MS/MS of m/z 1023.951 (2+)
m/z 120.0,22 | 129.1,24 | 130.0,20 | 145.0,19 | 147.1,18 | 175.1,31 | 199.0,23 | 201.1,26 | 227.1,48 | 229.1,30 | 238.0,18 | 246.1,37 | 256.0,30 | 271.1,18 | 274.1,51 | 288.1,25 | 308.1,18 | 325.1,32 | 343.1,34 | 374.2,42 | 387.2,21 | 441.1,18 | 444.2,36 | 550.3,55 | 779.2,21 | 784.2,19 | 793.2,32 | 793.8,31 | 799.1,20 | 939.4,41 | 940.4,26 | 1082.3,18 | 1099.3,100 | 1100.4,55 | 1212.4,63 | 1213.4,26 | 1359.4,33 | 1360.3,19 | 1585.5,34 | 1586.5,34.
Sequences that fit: {"[Carbamidomethyl]-DTSTPEFLC[Carbamidomethyl]C[Carbamidomethyl]NDYVLR": "toss-up, 45%", "D[Carbamidomethyl]TSTPEFLC[Carbamidomethyl]C[Carbamidomethyl]NDYVLR": "long shot, 30%"}
Same sequence; the site is what is uncertain.
Neutral mass: 2045.887 Da
Fragment assignments (best match): 175.1 (y1+), 288.1 (y2+), 387.2 (y3+), 550.3 (y4+), 779.2 (y6+), 939.4 (y7+), 1099.3 (y8+), 1212.4 (y9+), 1359.4 (y10+), 1585.5 (y12+), 793.2 (y12++), 274.1 (b2+), 271.1 (y2-NH3+), 1082.3 (y8-NH3+), 256.0 (b2-H2O+), 343.1 (b3-H2O+), 444.2 (b4-H2O+), 145.0 (a1+), 246.1 (a2+), 120.0 (immonium F), 940.4 (y7+ iso1), 1100.4 (y8+ iso1), 1213.4 (y9+ iso1), 1360.3 (y10+ iso1), 1586.5 (y12+ iso1)

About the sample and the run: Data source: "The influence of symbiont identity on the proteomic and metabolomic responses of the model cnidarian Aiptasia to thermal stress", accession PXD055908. Source organism: Exaiptasia diaphana. The sample: material: host tissue fraction (symbionts removed). enzyme=trypsin. Fragment spectra were generated by HCD and measured on Orbitrap Fusion Lumos. Fragments were measured at unit resolution, so match them within 0.5 m/z.